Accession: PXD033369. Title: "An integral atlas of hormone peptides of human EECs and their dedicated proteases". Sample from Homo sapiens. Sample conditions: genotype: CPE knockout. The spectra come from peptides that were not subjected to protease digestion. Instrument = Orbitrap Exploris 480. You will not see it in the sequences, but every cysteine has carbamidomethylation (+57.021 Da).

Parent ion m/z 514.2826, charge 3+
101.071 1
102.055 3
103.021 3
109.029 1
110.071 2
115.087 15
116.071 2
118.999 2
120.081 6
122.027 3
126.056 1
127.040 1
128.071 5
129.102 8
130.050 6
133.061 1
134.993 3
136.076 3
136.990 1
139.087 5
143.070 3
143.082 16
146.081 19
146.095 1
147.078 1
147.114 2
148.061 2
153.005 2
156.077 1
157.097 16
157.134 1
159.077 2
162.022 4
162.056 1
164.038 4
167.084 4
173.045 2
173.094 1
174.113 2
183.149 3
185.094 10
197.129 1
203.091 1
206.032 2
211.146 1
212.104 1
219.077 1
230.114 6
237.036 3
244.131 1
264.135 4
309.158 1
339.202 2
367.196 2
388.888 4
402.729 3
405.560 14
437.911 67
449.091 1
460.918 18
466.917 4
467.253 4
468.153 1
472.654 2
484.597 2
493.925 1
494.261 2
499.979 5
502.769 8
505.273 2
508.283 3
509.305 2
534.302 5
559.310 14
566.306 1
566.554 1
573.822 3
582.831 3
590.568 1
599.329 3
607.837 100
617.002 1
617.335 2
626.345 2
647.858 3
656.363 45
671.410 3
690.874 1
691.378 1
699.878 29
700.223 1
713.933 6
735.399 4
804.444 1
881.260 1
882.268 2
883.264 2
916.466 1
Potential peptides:
* AASPPLAETGAPRRF [confident]
Modified residues: none
Chemical formula: C68H109N21O20
Theoretical neutral mass: 1539.8158 Da
Precursor mass error: +6.6 ppm
Bonds covered: 8 of 14
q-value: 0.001
Source protein: ProSAAS (PCSK1N, Q9UHG2)
Location: 45-59
Organism: Homo sapiens
Measured neutral mass: 1539.826 Da
What each peak is: 804.444 -> y7 | 402.729 -> y7(2+) | 467.253 -> y8(2+) | 502.769 -> y9(2+) | 559.310 -> y10(2+) | 607.837 -> y11(2+) | 656.363 -> y12(2+) | 437.911 -> y12(3+) | 699.878 -> y13(2+) | 735.399 -> y14(2+) | 143.082 -> b2 | 230.114 -> b3 | 916.466 -> y8-NH3 | 599.329 -> y11-NH3(2+) | 690.874 -> y13-H2O(2+) | 212.104 -> b3-H2O | 309.158 -> b4-H2O | 115.087 -> a2 | 157.097 -> internal SP-CO | 159.077 -> internal AS | 183.149 -> internal PL-CO | 185.094 -> internal SP | 211.146 -> internal PL | 102.055 -> imm. E | 120.081 -> imm. F | 691.378 -> y13-H2O(2+) 13C